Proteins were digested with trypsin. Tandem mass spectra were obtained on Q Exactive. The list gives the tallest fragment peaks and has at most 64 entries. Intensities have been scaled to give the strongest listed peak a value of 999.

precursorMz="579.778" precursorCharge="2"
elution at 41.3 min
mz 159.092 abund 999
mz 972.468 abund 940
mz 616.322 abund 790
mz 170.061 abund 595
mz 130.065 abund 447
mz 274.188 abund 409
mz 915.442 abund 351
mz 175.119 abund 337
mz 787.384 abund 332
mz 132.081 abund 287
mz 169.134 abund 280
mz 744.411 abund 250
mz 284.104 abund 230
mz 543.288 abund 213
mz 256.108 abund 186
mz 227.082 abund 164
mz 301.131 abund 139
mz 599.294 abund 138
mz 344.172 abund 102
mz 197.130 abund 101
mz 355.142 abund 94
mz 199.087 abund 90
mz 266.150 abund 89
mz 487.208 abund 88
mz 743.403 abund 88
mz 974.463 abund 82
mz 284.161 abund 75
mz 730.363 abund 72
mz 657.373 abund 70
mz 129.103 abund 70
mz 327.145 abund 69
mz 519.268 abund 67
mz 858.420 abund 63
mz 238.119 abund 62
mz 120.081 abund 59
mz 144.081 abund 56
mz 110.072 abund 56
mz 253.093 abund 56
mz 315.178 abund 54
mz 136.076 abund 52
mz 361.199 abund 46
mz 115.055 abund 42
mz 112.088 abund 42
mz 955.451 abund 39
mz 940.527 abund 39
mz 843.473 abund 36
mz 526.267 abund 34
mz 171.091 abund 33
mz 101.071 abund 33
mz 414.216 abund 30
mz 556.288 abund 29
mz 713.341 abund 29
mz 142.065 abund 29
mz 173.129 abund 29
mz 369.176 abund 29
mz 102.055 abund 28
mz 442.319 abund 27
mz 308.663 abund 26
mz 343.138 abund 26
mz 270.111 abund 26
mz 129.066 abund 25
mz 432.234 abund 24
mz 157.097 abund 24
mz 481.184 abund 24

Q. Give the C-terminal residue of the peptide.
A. R, arginine.

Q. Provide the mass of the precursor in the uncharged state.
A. 1157.541 Da; that is (m/z − 1.00728) times 2.

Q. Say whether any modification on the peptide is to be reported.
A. No, nothing to report.

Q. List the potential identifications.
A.
1. WGGAGNPSAWR	99%

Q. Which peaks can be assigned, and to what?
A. y1 175.12; y2 361.20; y3 432.23; y4 519.27; y5 616.32; y5++ 308.66; y6 730.36; y7 787.38; y8 858.42; y9 915.44; y10 972.47; b3 301.13; y2-NH3 344.17; y5-NH3 599.29; y6-NH3 713.34; y10-NH3 955.45; int GA-CO 101.07; int GA 129.07; immonium R-NH3 112.09; immonium W 159.09

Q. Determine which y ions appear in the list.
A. y1, y2, y3, y4, y5, y6, y7, y8, y9 and y10.

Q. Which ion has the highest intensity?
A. m/z: 159.092 | Ion: immonium W | Description: the immonium ion of tryptophan